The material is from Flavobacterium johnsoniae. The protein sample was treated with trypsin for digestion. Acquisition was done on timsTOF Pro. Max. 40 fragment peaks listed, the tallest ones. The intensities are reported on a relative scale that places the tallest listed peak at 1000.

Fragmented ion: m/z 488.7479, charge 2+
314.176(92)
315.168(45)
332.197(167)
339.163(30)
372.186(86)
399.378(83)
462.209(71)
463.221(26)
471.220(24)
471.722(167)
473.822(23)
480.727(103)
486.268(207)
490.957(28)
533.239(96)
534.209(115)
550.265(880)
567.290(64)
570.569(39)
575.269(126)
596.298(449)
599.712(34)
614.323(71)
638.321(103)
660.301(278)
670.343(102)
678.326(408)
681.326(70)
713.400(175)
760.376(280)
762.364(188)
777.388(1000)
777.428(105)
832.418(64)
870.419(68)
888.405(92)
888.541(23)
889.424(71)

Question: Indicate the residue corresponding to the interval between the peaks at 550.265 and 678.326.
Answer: The distance between the peaks is 128.061, which fits the residue mass of glutamine (Q), 128.059.

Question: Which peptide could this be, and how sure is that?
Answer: AQVQAM(+15.99)QGK
Certainty: confident
Other candidates: -

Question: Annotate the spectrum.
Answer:
mz,ion
777.388,y7
550.265,y5
678.326,y6
760.376,y7-NH3
486.268,y5-CH4SO
332.197,y3
533.239,y5-NH3
462.209,y4-NH3
614.323,y6-CH4SO
315.168,y3-NH3

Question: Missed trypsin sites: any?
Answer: None present.

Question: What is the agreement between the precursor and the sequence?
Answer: Theoretical m/z 488.7477; mass error +0.5 ppm.

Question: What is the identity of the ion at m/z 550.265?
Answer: The ion y5 accounts for m/z 550.265: the last 5 residues (AMQGK), charge 1+.

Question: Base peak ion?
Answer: What appears at m/z 777.388 is y7, namely the last 7 residues (VQAMQGK), charge 1+.